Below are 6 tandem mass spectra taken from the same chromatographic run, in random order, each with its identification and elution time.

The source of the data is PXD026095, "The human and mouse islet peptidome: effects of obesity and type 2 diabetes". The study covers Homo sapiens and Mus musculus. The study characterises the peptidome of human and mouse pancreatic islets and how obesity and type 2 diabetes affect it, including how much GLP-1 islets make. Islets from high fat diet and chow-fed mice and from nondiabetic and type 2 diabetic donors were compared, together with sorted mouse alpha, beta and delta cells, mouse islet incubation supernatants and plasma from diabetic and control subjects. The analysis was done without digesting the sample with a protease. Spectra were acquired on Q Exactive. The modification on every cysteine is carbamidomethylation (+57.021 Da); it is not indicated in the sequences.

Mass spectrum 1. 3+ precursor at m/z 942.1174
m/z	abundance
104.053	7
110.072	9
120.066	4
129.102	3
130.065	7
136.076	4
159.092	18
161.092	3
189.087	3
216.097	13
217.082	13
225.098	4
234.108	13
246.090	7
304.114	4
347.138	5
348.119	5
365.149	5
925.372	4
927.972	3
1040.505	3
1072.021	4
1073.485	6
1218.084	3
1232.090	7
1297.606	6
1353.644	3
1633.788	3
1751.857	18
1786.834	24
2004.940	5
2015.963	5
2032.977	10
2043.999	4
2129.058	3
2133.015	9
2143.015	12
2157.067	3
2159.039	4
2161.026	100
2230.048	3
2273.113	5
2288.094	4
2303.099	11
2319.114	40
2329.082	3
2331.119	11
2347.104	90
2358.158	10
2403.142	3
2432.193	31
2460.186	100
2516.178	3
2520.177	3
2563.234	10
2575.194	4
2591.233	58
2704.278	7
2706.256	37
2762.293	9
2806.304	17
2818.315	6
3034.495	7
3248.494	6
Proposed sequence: TSDYSKYLDSRRAQDFVQWLMNT (confidence 0.99)
Assignments: 2460.186: b20, 2161.026: b18, 2347.104: b19, 2591.233: b21, 2319.114: a19, 2706.256: y22-17, 2432.193: a20, 1786.834: b15, 159.092: Imm-W, 1751.857: y14, 217.082: y2-17, 216.097: y2-18, 234.108: y2, 2563.234: a21, 2358.158: y19, 2032.977: b17, 104.053: Imm-M, 246.090: internal-MN, 1073.485: b9, 347.138: y3-18, 365.149: y3, 348.119: y3-17, 1072.021: y17^2, 136.076: Imm-Y, 120.066: y1, 304.114: b3, 1353.644: y22-17^2, 2329.082: b19-18, 161.092: a2, 189.087: b2
Recorded at 66.5 min

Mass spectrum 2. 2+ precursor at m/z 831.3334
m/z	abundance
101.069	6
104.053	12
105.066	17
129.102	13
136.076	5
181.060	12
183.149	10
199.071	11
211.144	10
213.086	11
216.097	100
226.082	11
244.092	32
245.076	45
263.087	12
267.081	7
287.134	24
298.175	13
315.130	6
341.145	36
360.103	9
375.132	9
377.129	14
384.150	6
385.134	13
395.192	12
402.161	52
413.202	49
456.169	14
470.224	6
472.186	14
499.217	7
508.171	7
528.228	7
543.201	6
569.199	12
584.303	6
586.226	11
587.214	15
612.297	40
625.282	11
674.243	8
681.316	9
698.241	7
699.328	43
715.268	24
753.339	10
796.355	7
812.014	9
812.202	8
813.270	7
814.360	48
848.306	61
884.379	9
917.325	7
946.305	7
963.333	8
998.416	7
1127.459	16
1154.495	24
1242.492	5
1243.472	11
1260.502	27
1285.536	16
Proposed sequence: SQADPLSDPDQMNED (confidence 0.99)
Assignments: 216.097: b2, 848.306: y7, 402.161: b4, 413.202: internal-DPLS, 814.360: b8, 245.076: y2-18, 699.328: b7, 612.297: b6, 341.145: internal-PDQ, 244.092: internal-DQ, 1260.502: y11, 715.268: internal-PDQMNE, 1154.495: b11, 287.134: b3, 1285.536: b12, 456.169: internal-DPDQ, 377.129: y3, 472.186: internal-PDQM, 385.134: b4-17, 298.175: internal-PLS, 104.053: Imm-M, 263.087: y2, 1243.472: y11-17, 199.071: b2-17, 586.226: internal-PDQMN, 625.282: internal-PLSDPD, 213.086: internal-DP, 183.149: internal-PL-28, 211.144: internal-PL, 360.103: y3-17, 375.132: internal-DQM, 681.316: b7-18, 963.333: y8, 499.217: b5, 508.171: y4, 946.305: y8-17, 384.150: b4-18, 584.303: a6, 101.069: Imm-Q, 315.130: internal-QAD, 1242.492: y11-18
Recorded at 45.3 min

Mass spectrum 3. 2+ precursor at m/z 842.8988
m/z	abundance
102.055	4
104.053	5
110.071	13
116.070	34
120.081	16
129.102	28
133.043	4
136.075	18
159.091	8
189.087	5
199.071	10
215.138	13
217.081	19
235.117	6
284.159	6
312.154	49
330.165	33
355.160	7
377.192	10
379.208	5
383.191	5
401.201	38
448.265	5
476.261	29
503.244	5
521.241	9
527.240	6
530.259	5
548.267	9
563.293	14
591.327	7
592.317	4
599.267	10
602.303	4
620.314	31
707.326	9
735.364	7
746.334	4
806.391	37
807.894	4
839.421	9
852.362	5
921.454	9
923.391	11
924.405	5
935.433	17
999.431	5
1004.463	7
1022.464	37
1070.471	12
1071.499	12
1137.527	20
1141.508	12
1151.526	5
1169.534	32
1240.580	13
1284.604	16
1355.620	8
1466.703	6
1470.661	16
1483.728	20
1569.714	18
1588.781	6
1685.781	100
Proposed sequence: DTLAFSEWGSPHAAVP (confidence 0.99)
Assignments: 312.154: b3-18, 401.201: b4, 116.070: y1, 330.165: b3, 476.261: internal-PHAAV, 1137.527: y11, 217.081: b2, 1569.714: b15, 120.081: Imm-F, 1470.661: b14, 1284.604: y12, 110.071: Imm-H, 215.138: y2, 377.192: internal-PHAA, 199.071: b2-18, 921.454: y9, 548.267: b5, 1355.620: y13, 159.091: Imm-W, 591.327: y6, 379.208: internal-HAAV, 189.087: a2, 530.259: b5-18, 383.191: b4-18, 746.334: b7-18, 102.055: Imm-E
Recorded at 58.4 min

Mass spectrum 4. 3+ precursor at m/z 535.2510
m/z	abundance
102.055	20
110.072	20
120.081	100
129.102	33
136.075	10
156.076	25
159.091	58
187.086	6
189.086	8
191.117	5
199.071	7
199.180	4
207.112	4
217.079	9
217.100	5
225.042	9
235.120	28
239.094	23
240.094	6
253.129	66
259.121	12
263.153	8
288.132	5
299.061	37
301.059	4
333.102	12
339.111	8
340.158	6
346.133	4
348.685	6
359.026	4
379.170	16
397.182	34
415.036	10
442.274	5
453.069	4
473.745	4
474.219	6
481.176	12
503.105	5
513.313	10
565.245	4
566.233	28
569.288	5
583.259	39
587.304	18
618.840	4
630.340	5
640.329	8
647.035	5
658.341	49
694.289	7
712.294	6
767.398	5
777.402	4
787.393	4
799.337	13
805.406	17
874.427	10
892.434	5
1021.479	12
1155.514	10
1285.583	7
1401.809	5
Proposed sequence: KEDTLAFSEWGSPH (confidence 0.99)
Assignments: 120.081: Imm-F, 253.129: y2, 159.091: Imm-W, 658.341: b6, 583.259: y5, 397.182: y4, 235.120: y2-18, 156.076: y1, 102.055: Imm-E, 110.072: Imm-H, 587.304: b5, 805.406: b7, 379.170: y4-18, 799.337: y7, 1021.479: b9, 874.427: b8-18, 217.079: internal-DT, 640.329: b6-18, 189.086: internal-DT-28, 694.289: y6-18, 199.071: internal-DT-18, 474.219: b4, 712.294: y6, 340.158: y3, 630.340: a6, 569.288: b5-18, 892.434: b8, 787.393: b7-18, 565.245: y5-18
Recorded at 45.7 min

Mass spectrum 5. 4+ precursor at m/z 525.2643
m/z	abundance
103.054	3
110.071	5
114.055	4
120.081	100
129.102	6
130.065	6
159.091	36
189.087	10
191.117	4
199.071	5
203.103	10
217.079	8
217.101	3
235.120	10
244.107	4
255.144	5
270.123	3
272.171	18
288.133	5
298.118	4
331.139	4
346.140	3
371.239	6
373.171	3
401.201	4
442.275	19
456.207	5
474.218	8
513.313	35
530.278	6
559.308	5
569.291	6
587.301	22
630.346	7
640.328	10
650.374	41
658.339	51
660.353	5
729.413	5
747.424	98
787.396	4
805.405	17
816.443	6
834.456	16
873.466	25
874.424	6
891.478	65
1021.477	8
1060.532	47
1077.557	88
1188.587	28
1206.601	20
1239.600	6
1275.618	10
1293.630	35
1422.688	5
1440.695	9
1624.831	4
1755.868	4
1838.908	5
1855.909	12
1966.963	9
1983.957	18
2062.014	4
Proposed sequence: KEDTLAFSEWGSPHAAVPR (confidence 0.99)
Assignments: 120.081: Imm-F, 747.424: y7, 1077.557: y10, 891.478: y9, 658.339: b6, 1060.532: y10-17, 650.374: y6, 159.091: Imm-W, 1293.630: y12, 513.313: y5, 1188.587: y11-18, 873.466: y9-18, 587.301: b5, 1206.601: y11, 442.275: y4, 272.171: y2, 805.405: b7, 834.456: y8, 640.328: b6-18, 189.087: internal-DT-28, 1275.618: y12-18, 235.120: internal-PH, 1440.695: y13, 217.079: internal-DT, 1021.477: b9, 474.218: b4, 630.346: a6, 371.239: y3, 816.443: y8-18, 874.424: b8-18, 569.291: b5-18, 530.278: y10-18^2, 456.207: b4-18, 199.071: internal-DT-18, 255.144: y2-17, 559.308: a5, 1422.688: y13-18, 110.071: Imm-H, 331.139: internal-WGS, 244.107: internal-WG, 401.201: internal-DTLA, 1624.831: y15, 787.396: b7-18, 373.171: b3
Recorded at 45.0 min

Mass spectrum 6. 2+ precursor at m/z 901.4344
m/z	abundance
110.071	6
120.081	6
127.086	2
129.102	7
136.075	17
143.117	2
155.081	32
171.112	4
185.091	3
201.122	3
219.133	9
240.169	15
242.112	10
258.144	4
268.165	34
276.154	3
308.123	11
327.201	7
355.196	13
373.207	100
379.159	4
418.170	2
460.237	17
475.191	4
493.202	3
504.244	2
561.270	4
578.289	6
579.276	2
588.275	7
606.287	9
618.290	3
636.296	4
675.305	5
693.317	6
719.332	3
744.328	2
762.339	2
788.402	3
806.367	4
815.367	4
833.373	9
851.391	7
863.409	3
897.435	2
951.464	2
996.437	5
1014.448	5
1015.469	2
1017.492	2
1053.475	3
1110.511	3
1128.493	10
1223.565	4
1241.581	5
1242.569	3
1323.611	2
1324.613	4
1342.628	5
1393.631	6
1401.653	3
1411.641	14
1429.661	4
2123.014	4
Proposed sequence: SGYAGGLSSAYGGLTSPGLS (confidence 0.99)
Assignments: 373.207: y4, 268.165: internal-PGL, 155.081: internal-PG, 460.237: y5, 136.075: Imm-Y, 1411.641: b16-18, 355.196: y4-18, 308.123: b3, 1128.493: b13, 242.112: internal-SPG, 833.373: b10-18, 606.287: b7, 219.133: y2, 588.275: b7-18, 851.391: b10, 578.289: a7, 693.317: b8, 1241.581: b14, 996.437: b11-18, 1342.628: b15, 1014.448: b11, 675.305: b8-18, 475.191: b6-18, 1324.613: b15-18, 1223.565: b14-18, 171.112: internal-GL, 258.144: y3-18, 379.159: b4, 1429.661: b16, 185.091: internal-SP, 493.202: b6, 788.402: y9, 276.154: y3, 1401.653: a16, 201.122: y2-18, 127.086: internal-PG-28, 762.339: b9-18, 418.170: b5-18, 951.464: y10, 143.117: internal-GL-28
Recorded at 57.6 min